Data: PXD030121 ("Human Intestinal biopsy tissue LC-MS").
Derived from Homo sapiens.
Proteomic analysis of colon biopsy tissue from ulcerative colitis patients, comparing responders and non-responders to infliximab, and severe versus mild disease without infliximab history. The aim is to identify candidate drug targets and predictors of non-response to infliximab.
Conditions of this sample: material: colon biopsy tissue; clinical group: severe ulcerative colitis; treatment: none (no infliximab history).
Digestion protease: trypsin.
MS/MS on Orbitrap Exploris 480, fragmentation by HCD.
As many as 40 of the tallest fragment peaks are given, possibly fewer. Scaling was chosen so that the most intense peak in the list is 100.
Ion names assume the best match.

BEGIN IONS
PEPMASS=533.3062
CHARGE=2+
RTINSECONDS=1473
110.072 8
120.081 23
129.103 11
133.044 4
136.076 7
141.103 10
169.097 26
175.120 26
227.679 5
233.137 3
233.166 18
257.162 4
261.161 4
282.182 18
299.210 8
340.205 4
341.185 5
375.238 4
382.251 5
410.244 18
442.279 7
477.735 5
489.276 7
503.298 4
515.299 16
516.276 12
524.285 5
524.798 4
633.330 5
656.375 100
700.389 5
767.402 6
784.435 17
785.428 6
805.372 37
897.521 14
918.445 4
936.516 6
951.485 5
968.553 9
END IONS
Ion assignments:
* 141.103 = a(2)
* 169.097 = b(2)
* 175.120 = y(1)
* 282.182 = b(3)
* 375.238 = y(3)
* 410.244 = b(4)
* 524.798 = precursor-NH3 2+
* 656.375 = y(6)
* 767.402 = y(7)-NH3
* 784.435 = y(7)
* 897.521 = y(8)
* 968.553 = y(9)
Proposed sequence: PALQPSPSIR
Match probability: 0.99
Theoretical neutral mass: 1064.5978 Da
Precursor error: +0.0 ppm
Share of listed intensity explained: 52%
From protein: TBC1 domain family member 10A (TBC1D10A, Q9BXI6)
Residues: 402-411
Taxon: Homo sapiens